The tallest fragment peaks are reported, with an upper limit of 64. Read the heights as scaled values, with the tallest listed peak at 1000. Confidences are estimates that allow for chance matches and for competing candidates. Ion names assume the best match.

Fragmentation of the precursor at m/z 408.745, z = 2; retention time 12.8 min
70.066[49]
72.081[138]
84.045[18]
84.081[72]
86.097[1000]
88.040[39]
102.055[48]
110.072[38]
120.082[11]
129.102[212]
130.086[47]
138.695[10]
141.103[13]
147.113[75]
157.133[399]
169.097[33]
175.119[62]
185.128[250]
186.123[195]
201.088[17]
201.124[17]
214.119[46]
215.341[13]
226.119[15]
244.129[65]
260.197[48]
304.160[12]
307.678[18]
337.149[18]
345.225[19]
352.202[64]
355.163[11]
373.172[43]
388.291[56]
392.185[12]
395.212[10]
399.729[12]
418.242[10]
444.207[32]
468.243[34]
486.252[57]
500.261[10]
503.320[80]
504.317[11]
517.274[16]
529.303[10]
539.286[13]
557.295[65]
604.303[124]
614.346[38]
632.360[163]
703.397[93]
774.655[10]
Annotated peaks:
  147.113 y1
  260.197 y2
  388.291 y3
  503.320 y4
  632.360 y5
  703.397 y6
  352.202 y6++
  185.128 b2
  557.295 b5
  129.102 y1-H2O
  130.086 y1-NH3
  614.346 y5-H2O
  307.678 y5-H2O++
  539.286 b5-H2O
  157.133 a2
  201.088 internal AE
  244.129 internal DK
  355.163 internal EDK-H2O
  373.172 internal EDK
  444.207 internal AEDK
  486.252 internal EDKI
  84.045 Imm-E-H2O
  84.081 Imm-K-NH3
  86.097 Imm-L/I
  88.040 Imm-D
  102.055 Imm-E
Sequence: LAEDKIK
Assignment confidence: 99%
Modifications: none
Calculated monoisotopic mass: 815.4753 Da
Backbone bonds with an ion: 6 of 6
Observed mass: 815.475 Da
Order not fixed by the main ion series: none

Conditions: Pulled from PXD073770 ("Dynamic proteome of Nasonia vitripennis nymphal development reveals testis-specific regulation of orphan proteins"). Material from Nasonia vitripennis was analysed. Protease for the digest: trypsin. Instrument used: Q Exactive HF.